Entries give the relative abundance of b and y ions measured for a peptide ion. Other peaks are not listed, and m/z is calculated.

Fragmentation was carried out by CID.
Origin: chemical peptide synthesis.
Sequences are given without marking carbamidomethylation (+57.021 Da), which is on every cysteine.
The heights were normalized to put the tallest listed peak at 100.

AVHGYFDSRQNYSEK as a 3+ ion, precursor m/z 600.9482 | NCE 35
308.172;3 b3 / 506.246;100 y8 2+ / 528.257;2 b5 / 637.294;2 y10 2+ / 718.826;5 y11 2+ / 719.829;2 b12 2+ / 747.336;34 y12 2+ / 763.345;1 b13 2+ / 790.352;25 b7 / 815.866;15 y13 2+
827.866;3 b14 2+ / 865.400;2 y14 2+

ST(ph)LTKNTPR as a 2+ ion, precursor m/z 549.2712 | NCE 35
175.119;1 y1 / 272.172;4 y2 / 373.219;2 y3 / 415.248;9 y7 2+ / 462.215;2 b8 2+ / 483.185;100 b4 / 487.262;7 y4 / 505.755;3 y8 2+ / 611.280;1 b5 / 615.357;2 y5
716.405;3 y6 / 725.323;1 b6 / 826.371;1 b7

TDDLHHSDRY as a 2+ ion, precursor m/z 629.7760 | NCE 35
217.082;1 b2 / 332.109;21 b3 / 338.182;28 y2 / 339.154;11 y5 2+ / 407.683;30 y6 2+ / 445.193;3 b4 / 453.209;5 y3 / 461.188;3 b8 2+ / 464.225;33 y7 2+ / 521.739;77 y8 2+
539.239;39 b9 2+ / 540.241;63 y4 / 579.252;9 y9 2+ / 582.252;52 b5 / 677.300;100 y5 / 719.311;21 b6 / 806.343;5 b7 / 814.359;32 y6 / 921.370;25 b8 / 927.443;3 y7
1042.470;3 y8 / 1077.471;2 b9

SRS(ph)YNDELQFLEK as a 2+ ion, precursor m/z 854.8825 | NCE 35
244.140;4 b2 / 276.155;10 y2 / 389.239;29 y3 / 402.140;1 b6 2+ / 411.139;12 b3 / 453.750;2 y7 2+ / 466.661;3 b7 2+ / 511.264;2 y8 2+ / 523.203;5 b8 2+ / 536.308;51 y4
568.285;2 y9 2+ / 574.202;4 b4 / 587.232;4 b9 2+ / 660.766;16 b10 2+ / 664.366;18 y5 / 688.245;24 b5 / 717.308;9 b11 2+ / 733.316;15 y11 2+ / 777.451;49 y6 / 781.830;8 b12 2+
803.272;82 b6 / 811.367;21 y12 2+ / 906.493;100 y7 / 932.315;29 b7 / 1021.520;14 y8 / 1045.399;33 b8 / 1135.563;18 y9 / 1173.457;56 b9 / 1298.626;34 y10 / 1320.526;39 b10
1433.610;36 b11 / 1465.625;21 y11 / 1562.652;26 b12

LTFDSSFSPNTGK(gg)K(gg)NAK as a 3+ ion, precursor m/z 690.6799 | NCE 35
215.139;6 b2 / 437.249;2 y6 2+ / 477.234;5 b4 / 487.773;3 y7 2+ / 544.794;1 y8 2+ / 564.266;3 b5 / 574.331;2 y4 / 593.320;18 y9 2+ / 636.836;17 y10 2+ / 651.298;3 b6
710.371;15 y11 2+ / 753.887;21 y12 2+ / 797.403;54 y13 2+ / 854.916;28 y14 2+ / 873.490;1 y6 / 885.399;3 b8 / 928.450;100 y15 2+ / 962.463;1 b16 2+ / 974.538;2 y7 / 978.974;22 y16 2+
1185.633;2 y9

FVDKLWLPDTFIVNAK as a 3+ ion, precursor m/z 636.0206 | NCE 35
247.144;5 b2 / 332.193;6 y3 / 346.211;4 y6 2+ / 362.171;3 b3 / 395.218;3 b6 2+ / 396.734;2 y7 2+ / 431.261;15 y4 / 451.760;32 b7 2+ / 454.248;2 y8 2+ / 490.266;2 b4
500.287;8 b8 2+ / 502.774;100 y9 2+ / 544.345;25 y5 / 557.800;5 b9 2+ / 559.316;26 y10 2+ / 603.350;5 b5 / 608.324;38 b10 2+ / 652.356;2 y11 2+ / 681.858;15 b11 2+ / 691.414;18 y6
708.898;4 y12 2+ / 738.400;9 b12 2+ / 772.945;3 y13 2+ / 787.935;6 b13 2+ / 789.429;22 b6 / 792.461;11 y7 / 830.459;42 y14 2+ / 844.956;3 b14 2+ / 879.993;5 y15 2+ / 880.475;2 b15 2+
902.513;92 b7 / 907.488;7 y8 / 1004.541;30 y9 / 1114.593;2 b9 / 1215.641;2 b10

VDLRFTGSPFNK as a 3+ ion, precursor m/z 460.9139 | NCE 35
215.103;12 b2 / 253.142;14 y4 2+ / 296.658;3 y5 2+ / 316.182;1 b5 2+ / 328.187;2 b3 / 366.706;6 b6 2+ / 395.216;2 b7 2+ / 408.224;2 y3 / 438.732;6 b8 2+ / 449.227;20 y8 2+
505.277;23 y4 / 527.277;4 y9 2+ / 583.819;100 y10 2+ / 592.309;3 y5 / 617.814;2 b11 2+ / 631.356;3 b5 / 641.333;72 y11 2+ / 649.330;10 y6 / 732.404;2 b6 / 789.425;2 b7
876.457;4 b8

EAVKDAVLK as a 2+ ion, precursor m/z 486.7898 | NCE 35
147.113;30 y1 / 201.087;29 b2 / 214.629;1 b4 2+ / 260.197;38 y2 / 272.142;5 b5 2+ / 300.155;10 b3 / 337.216;17 y6 2+ / 357.195;8 b7 2+ / 359.265;15 y3 / 386.750;75 y7 2+
413.737;22 b8 2+ / 422.269;87 y8 2+ / 428.250;8 b4 / 430.302;98 y4 / 543.277;34 b5 / 545.329;78 y5 / 614.314;7 b6 / 673.424;70 y6 / 713.383;23 b7 / 772.493;42 y7
826.467;100 b8 / 843.530;10 y8

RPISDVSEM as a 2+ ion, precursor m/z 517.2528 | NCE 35
150.058;11 y1 / 254.161;5 b2 / 279.101;10 y2 / 334.690;3 b6 2+ / 366.133;19 y3 / 367.245;12 b3 / 378.206;5 b7 2+ / 442.727;59 b8 2+ / 454.277;3 b4 / 465.201;4 y4
569.304;8 b5 / 580.228;1 y5 / 667.260;4 y6 / 668.373;65 b6 / 755.405;47 b7 / 780.344;2 y7 / 884.447;100 b8

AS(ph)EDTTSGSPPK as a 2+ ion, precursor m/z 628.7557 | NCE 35
239.043;3 b2 / 244.166;16 y2 / 341.218;100 y3 / 368.085;13 b3 / 387.703;3 y8 2+ / 428.250;5 y4 / 445.217;8 y9 2+ / 483.112;11 b4 / 485.272;14 y5 / 509.738;6 y10 2+
572.304;49 y6 / 584.160;29 b5 / 593.237;13 y11 2+ / 673.352;23 y7 / 685.208;6 b6 / 772.240;3 b7 / 774.399;17 y8 / 829.261;4 b8 / 889.426;23 y9 / 916.293;39 b9
1013.346;25 b10 / 1018.469;5 y10 / 1110.399;5 b11 / 1185.467;1 y11

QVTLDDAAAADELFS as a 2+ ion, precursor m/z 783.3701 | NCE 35
253.118;9 y2 / 366.202;6 y3 / 495.245;9 y4 / 557.293;16 b5 / 610.272;53 y5 / 672.320;25 b6 / 681.309;56 y6 / 743.357;25 b7 / 752.346;91 y7 / 814.394;50 b8
823.383;22 y8 / 885.431;66 b9 / 894.420;6 y9 / 956.468;100 b10 / 1009.447;6 y10 / 1071.495;19 b11 / 1124.474;6 y11 / 1200.538;25 b12 / 1313.622;56 b13

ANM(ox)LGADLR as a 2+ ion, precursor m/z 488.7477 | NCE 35
175.119;5 y1 / 186.087;9 b2 / 288.203;45 y2 / 333.123;28 b3 / 396.208;46 y7 2+ / 403.230;20 y3 / 446.207;33 b4 / 453.229;14 y8 2+ / 474.267;13 y4 / 503.228;4 b5
531.289;100 y5 / 574.265;6 b6 / 644.373;53 y6 / 689.292;23 b7 / 791.408;23 y7 / 802.376;4 b8